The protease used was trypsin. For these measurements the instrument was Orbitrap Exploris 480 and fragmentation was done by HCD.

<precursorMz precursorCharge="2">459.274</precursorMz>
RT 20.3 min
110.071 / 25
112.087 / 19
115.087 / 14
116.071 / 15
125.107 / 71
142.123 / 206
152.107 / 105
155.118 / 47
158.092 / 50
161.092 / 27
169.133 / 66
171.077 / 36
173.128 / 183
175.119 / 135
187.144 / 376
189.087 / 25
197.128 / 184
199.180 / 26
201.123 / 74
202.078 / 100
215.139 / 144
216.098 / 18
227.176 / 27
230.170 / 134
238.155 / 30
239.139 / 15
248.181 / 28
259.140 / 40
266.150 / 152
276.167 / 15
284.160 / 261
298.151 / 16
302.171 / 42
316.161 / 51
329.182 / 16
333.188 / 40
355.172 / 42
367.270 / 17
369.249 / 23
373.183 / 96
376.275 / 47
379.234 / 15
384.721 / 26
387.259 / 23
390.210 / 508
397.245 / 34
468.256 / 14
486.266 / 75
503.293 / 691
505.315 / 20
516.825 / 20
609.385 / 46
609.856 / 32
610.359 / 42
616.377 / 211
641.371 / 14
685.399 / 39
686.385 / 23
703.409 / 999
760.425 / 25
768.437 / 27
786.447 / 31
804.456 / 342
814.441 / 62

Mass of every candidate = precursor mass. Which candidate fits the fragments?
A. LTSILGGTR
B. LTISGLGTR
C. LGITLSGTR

A

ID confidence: 0.99
Assignments:
175.119	y1
276.167	y2
333.188	y3
390.210	y4
503.293	y5
616.377	y6
703.409	y7
804.456	y8
215.139	b2
302.171	b3
158.092	y1-NH3
259.140	y2-NH3
316.161	y3-NH3
373.183	y4-NH3
486.266	y5-NH3
685.399	y7-H2O
686.385	y7-NH3
786.447	y8-H2O
197.128	b2-H2O
284.160	b3-H2O
397.245	b4-H2O
187.144	a2
161.092	internal TS-CO
171.077	internal TS-H2O
173.128	internal SI-CO
189.087	internal TS
199.180	internal IL-CO
201.123	internal SI
216.098	internal GGT
227.176	internal IL
329.182	internal LGGT
112.087	imm R-NH3